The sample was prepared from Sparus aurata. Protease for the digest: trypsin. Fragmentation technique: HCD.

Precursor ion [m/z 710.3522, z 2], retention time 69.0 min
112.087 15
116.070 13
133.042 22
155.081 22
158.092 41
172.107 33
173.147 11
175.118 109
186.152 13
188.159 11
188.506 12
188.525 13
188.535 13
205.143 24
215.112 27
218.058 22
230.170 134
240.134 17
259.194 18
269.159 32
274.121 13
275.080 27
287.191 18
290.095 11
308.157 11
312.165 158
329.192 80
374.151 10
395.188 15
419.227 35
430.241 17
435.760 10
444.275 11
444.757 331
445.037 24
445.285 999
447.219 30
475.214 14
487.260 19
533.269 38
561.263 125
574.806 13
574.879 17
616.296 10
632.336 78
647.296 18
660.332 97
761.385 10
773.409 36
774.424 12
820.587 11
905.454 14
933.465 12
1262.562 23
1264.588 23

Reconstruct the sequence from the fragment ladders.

Precursor m/z 710.3522, charge 2+, neutral mass 1418.690 Da.

Reading the y ions from the C-terminus, with water plus a proton (19.018) as the start:
y1 175.118: +156.100 = R
y3 329.192: +154.074 = tentatively G + P, order unknown
y4 430.241: +101.049 = T
y5 487.260: +57.019 = G
y6 647.296: +160.036 = C(+57.02)
Going from the last y ion to the whole peptide (MH+): 772.40 = an unread stretch

b series, N-terminal end first, starting from the mass of a proton (1.007):
b1 287.191: +286.184 = G with the terminal +229.16
b2 447.219: +160.028 = C(+57.02)
b3 561.263: +114.044 = N
b4 660.332: +99.069 = V
b5 773.409: +113.077 = L/I

What the steps support is (tmt)-GC(cam)NVLC(cam)GT[gap 154.074]R; they leave the rest open. Each L may be isoleucine.

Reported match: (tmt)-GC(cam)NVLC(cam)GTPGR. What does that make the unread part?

154.074 Da is PG, whose residues add up to 154.074.
Total: 1418.696 Da calculated, 1418.690 Da from the precursor.

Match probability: 0.99
Peak identities: Imm-R-NH3 (112.087); Imm-C(cam) (133.042); y1-NH3 (158.092); y1 (175.118); y2-NH3 (215.112); whole tag (230.170); a1 (259.194); b1 (287.191); y3-NH3 (312.165); y3 (329.192); internal-C(cam)NV (374.151); a2 (419.227); y4 (430.241); b2 (447.219); y5 (487.260); a3 (533.269); b3 (561.263); a4 (632.336); y6 (647.296); b4 (660.332); b5 (773.409); b5 M+1 (774.424)